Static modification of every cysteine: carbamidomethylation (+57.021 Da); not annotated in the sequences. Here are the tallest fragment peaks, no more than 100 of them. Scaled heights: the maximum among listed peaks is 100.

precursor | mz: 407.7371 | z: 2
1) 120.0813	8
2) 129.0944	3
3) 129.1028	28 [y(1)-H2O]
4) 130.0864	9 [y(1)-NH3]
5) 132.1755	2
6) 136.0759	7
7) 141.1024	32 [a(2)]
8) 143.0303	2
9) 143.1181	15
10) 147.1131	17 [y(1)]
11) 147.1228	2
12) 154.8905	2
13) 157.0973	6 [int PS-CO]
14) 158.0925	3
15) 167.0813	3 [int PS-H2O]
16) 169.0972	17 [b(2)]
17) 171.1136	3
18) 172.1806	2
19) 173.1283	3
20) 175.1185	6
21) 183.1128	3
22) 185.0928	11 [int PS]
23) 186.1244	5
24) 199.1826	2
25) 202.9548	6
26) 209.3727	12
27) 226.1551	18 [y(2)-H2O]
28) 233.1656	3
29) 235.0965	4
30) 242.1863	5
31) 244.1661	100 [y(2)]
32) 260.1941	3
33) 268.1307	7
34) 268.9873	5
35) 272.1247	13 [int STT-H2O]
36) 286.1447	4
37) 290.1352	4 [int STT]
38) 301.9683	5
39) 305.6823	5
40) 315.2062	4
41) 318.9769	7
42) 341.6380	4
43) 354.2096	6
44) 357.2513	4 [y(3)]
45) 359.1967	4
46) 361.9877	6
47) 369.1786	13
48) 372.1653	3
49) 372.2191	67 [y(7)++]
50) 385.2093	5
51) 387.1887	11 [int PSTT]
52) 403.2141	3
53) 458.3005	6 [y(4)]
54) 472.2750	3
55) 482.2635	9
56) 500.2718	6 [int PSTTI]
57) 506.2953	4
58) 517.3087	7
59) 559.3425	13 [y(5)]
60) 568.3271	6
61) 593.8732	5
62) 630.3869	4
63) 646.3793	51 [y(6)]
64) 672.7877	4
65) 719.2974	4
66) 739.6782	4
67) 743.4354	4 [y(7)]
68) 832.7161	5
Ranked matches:
1. APSTTIPK | 99%
Molecular formula: C36H63N9O12; Error: +0.0 ppm; Explained intensity: 64%; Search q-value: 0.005; Taxon: Mus musculus; Order not fixed by the main ion series: none

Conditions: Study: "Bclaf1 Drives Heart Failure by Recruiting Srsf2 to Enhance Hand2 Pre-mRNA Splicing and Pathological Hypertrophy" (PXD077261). The sample under study is from Mus musculus. Recorded for this sample: extract: gel band, in-gel tryptic digest. The protease used was trypsin. Instrument and fragmentation method: Q Exactive, HCD.